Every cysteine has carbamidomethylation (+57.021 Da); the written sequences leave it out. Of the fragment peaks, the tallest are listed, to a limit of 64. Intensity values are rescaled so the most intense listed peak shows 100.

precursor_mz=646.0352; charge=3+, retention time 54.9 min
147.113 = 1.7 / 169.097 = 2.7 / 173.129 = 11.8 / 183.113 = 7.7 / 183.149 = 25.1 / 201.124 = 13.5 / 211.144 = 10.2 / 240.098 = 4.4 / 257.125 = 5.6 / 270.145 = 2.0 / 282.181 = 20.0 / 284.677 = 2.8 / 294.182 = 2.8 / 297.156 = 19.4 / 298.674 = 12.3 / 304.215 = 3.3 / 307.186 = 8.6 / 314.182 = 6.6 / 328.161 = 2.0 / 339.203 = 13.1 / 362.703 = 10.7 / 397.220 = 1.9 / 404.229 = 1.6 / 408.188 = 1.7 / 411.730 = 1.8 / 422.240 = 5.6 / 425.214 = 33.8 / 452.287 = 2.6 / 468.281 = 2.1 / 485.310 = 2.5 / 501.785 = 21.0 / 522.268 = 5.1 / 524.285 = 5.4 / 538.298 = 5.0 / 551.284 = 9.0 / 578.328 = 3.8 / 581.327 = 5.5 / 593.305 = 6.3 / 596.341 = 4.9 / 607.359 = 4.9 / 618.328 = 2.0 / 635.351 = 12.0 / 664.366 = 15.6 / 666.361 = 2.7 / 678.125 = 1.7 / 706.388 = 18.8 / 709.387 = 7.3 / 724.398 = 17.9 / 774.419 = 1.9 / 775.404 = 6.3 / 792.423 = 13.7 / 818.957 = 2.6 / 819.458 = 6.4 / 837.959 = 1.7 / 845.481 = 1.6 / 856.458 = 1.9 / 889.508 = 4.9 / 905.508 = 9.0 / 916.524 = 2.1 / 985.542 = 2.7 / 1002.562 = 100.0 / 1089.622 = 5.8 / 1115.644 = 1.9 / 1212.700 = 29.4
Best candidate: ISVPAQQPLPLQLEQFK (confidence 99%)
Mass error: +0.4 ppm
Intensity explained: 81%
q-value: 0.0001
Protein's organism: Synechocystis sp.
Residues the ladder does not order: I1-S2, P4-A5
Peak assignments: {"147.113": "y1", "294.182": "y2", "422.240": "y3", "551.284": "y4", "664.366": "y5", "792.423": "y6", "905.508": "y7", "1002.562": "y8", "501.785": "y8(2+)", "1115.644": "y9", "1212.700": "y10", "818.957": "y14(2+)", "201.124": "b2", "468.281": "b5", "596.341": "b6", "724.398": "b7", "404.229": "y3-18", "774.419": "y6-18", "775.404": "y6-17", "985.542": "y8-17", "183.113": "b2-18", "282.181": "b3-18", "578.328": "b6-18", "706.388": "b7-18", "916.524": "b9-18", "173.129": "a2", "169.097": "internal PA", "183.149": "internal PL-28", "211.144": "internal PL", "257.125": "internal QQ", "297.156": "internal PAQ", "328.161": "internal AQQ", "339.203": "internal QPL", "425.214": "internal PAQQ", "452.287": "internal LPLQ", "522.268": "internal PAQQP", "581.327": "internal PLQLE", "635.351": "internal PAQQPL", "709.387": "internal PLQLEQ"}

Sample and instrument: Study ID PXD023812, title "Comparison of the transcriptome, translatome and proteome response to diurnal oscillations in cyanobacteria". This one is from Synechocystis sp. PCC 6803 substr. GT-I. Proteins were proteolysed with trypsin. Setup: Q Exactive HF, HCD.